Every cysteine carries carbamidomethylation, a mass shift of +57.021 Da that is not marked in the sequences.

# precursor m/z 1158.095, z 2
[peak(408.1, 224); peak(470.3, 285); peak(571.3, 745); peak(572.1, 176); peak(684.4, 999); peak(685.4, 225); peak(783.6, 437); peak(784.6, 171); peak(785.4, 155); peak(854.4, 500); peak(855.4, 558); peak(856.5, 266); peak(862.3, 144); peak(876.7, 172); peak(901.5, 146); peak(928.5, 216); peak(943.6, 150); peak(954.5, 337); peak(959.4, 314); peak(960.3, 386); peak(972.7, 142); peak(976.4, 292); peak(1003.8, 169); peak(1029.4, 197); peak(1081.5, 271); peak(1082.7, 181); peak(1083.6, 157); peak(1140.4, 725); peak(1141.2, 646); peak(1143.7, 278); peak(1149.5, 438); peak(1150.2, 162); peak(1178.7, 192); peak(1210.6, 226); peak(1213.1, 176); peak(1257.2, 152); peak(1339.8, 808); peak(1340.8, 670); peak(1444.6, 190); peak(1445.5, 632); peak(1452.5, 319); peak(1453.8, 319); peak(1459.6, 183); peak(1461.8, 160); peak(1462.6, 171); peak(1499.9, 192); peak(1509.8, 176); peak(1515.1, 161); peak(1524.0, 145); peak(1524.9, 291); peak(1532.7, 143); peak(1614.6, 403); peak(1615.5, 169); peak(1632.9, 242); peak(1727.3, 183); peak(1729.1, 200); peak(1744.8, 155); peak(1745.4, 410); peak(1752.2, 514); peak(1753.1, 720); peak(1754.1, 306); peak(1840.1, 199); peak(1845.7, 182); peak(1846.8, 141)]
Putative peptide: QGQYSPMAIEEQVAVIYAGVR[+6.0201] (almost certain, 99%)
Monoisotopic mass: 2314.1723 Da
Bonds covered: 11 of 20
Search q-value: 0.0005
Protein: ATP synthase F(1) complex subunit alpha, mitochondrial (Atp5f1a, Q03265)
Residues: 473-493
Organism: Mus musculus
Peak annotations: y6 = 684.4, y12 = 1339.8, y5 = 571.3, y12 M+1 = 1340.8, y16 = 1752.2, y8 = 854.4, prec-H2O^2 = 1149.5, y7 = 783.6, y13 = 1452.5, b9-NH3 = 959.4, b9 = 976.4, y10 = 1081.5, y11 = 1210.6, y6 M+1 = 685.4, y4 = 408.1, b13-NH3 = 1444.6, y5 M+1 = 572.1, y16^2 = 876.7, y7 M+1 = 784.6, b13 = 1461.8, b16 = 1744.8, y14 = 1524.0, b14 = 1532.7

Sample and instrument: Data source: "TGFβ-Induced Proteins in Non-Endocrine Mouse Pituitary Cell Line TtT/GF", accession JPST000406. Taxon: Mus musculus. Proteolysis was carried out with trypsin. Acquired on LTQ Orbitrap. The fragment scans are low resolution (about ±0.5 m/z).